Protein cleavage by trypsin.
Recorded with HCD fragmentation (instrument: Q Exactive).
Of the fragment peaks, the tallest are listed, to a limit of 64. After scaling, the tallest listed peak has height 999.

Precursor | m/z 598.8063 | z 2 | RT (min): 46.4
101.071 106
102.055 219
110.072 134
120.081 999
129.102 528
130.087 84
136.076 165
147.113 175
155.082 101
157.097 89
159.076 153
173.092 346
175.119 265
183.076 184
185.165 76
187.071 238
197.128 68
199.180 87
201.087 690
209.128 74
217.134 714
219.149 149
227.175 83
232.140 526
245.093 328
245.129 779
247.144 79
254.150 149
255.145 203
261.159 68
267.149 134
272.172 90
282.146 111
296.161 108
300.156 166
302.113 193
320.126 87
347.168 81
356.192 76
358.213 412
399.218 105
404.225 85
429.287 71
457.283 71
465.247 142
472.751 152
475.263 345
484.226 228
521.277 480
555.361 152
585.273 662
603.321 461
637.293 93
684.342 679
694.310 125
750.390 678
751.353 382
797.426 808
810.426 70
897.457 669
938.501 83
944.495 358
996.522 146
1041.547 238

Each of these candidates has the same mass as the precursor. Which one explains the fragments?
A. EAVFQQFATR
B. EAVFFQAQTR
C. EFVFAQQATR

Option B, EAVFFQAQTR. b and y ion matches: 6 for A, 9 for B and 3 for C.

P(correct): 99%
Peak labels: 101.07 imm(Q), 102.06 a1, 120.08 imm(F), 173.09 a2, 175.12 y1, 183.08 b2-18, 201.09 b2, 282.15 b3-18, 300.16 b3, 404.23 y3, 465.25 int. AVFF, 475.26 y4, 603.32 y5, 750.39 y6, 897.46 y7, 996.52 y8